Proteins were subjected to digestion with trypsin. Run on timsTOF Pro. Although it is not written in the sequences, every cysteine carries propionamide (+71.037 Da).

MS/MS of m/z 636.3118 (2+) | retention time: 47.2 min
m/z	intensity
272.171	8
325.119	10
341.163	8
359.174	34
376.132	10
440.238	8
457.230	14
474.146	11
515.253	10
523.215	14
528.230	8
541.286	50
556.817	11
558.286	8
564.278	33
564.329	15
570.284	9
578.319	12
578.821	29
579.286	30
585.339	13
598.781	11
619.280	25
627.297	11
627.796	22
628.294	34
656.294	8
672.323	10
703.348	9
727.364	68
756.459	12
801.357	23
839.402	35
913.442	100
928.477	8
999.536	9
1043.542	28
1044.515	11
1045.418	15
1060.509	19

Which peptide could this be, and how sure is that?
- NPFWWTHQR (confidence 0.99)

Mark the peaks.
ion	m/z
b3-18	341.163
b3	359.174
y3	440.238
y6^2	457.230
b4-17	528.230
y4	541.286
y8-18^2	570.284
y8^2	579.286
prec-18^2	627.297
prec-17^2	627.796
prec-17^2 13C	628.294
y5	727.364
y6	913.442
y7	1060.509

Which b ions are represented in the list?
b3.

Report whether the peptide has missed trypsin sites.
Missed cleavages: none.